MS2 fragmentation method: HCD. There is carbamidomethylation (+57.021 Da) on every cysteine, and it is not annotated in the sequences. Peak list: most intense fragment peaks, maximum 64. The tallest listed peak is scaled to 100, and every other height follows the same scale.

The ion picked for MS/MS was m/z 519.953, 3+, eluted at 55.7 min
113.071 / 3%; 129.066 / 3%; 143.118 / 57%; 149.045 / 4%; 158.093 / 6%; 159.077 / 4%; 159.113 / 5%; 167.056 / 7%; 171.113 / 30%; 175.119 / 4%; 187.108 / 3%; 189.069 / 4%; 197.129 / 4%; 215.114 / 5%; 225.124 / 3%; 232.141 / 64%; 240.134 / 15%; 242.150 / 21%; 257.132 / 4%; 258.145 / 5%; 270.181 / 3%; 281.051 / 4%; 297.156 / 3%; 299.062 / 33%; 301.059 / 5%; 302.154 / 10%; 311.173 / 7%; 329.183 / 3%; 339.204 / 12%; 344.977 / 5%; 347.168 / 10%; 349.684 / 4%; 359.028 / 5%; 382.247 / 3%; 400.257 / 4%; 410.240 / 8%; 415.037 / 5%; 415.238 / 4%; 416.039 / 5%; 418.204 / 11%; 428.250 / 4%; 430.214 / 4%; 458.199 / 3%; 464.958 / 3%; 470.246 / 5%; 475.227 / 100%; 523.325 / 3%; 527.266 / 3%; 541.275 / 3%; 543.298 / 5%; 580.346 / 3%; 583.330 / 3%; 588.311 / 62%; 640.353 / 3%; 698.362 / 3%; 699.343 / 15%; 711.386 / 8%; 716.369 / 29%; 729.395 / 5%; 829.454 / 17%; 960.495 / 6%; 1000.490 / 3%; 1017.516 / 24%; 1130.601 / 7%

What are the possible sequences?
GIASVLGMLQLGADGR
Certainty: 0.99

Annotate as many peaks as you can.
175.119: y1 +R, 232.141: y2 +G, 347.168: y3 +D, 418.204: y4 +A, 475.227: y5 +G, 588.311: y6 +L, 716.369: y7 +Q, 829.454: y8 +L, 960.495: y9 +M, 1017.516: y10 +G, 1130.601: y11 +L, 171.113: b2 +GI, 242.150: b3 +A, 329.183: b4 +S, 428.250: b5 +V, 729.395: b8 +LGM, 158.093: y1-NH3, 215.114: y2-NH3, 458.199: y5-NH3, 698.362: y7-H2O, 699.343: y7-NH3, 349.684: y7-H2O^2+, 1000.490: y10-NH3, 311.173: b4-H2O, 410.240: b5-H2O, 523.325: b6-H2O, 580.346: b7-H2O, 711.386: b8-H2O, 143.118: a2, 400.257: a5, 129.066: GA internal, 159.077: AS internal, 159.113: SV-CO internal, 187.108: SV internal, 189.069: GM internal, 240.134: ASV-H2O internal, 258.145: ASV internal, 270.181: VLG internal, 302.154: LGM internal, 415.238: LGML internal, 430.214: GMLQ internal